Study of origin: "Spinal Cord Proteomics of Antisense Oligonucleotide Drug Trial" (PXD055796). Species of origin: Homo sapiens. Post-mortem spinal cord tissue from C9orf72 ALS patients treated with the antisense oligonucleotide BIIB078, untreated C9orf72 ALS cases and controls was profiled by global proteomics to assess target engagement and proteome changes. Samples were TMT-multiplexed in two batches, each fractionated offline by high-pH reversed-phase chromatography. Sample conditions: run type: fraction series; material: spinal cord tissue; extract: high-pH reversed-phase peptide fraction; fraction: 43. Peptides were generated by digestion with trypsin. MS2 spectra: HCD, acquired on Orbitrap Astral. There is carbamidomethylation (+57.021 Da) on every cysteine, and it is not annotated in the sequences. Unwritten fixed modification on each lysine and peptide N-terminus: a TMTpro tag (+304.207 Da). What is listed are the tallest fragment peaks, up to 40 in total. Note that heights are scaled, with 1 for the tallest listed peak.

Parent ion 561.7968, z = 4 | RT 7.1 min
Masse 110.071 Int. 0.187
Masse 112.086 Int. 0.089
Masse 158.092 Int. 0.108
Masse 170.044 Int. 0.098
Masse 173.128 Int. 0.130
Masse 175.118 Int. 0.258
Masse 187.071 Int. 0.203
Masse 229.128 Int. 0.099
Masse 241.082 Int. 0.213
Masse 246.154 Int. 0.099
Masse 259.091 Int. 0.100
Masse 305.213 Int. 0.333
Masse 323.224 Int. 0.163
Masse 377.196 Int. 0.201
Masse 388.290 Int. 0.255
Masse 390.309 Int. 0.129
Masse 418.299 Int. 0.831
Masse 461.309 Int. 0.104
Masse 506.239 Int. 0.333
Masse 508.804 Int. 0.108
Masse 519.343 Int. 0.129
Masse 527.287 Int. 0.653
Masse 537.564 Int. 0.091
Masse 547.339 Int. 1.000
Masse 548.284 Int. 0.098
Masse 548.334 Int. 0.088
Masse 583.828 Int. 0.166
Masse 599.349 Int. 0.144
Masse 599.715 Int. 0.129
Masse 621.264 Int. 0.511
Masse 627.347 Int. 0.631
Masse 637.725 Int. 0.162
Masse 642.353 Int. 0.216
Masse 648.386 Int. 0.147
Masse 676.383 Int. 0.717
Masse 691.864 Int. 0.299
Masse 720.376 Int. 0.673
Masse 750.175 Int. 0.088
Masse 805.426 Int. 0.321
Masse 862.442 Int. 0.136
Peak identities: 175.118 is y1 +R, 246.154 is y2 +A, 377.196 is y3 +M, 506.239 is y4 +E, 621.264 is y5 +D, 527.287 is y6++ +K, 583.828 is y7++ +L, 627.347 is y8++ +S, 691.864 is y9++ +Q(deam), 720.376 is y10++ +G, 418.299 is b1 +L, 547.339 is b2 +E, 676.383 is b3 +E, 805.426 is b4 +E, 862.442 is b5 +G, 158.092 is y1-NH3, 229.128 is y2-NH3, 390.309 is a1, 519.343 is a2, 648.386 is a3, 187.071 is internal EG, 241.082 is internal EE-H2O, 259.091 is internal EE, 548.334 is internal KD, 112.086 is R-NH3 immonium, 305.213 is cleaved tag
Interpretation: LEEEGQ(deam)SLKDEMAR (99%)
Modifications: deamidation on Q6 | Monoisotopic mass: 2243.1601 Da | Error: -0.9 ppm | Matched intensity: 81% | Bonds covered: 13 of 13 | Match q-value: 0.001 | Species: Homo sapiens | Observed mass: 2243.158 Da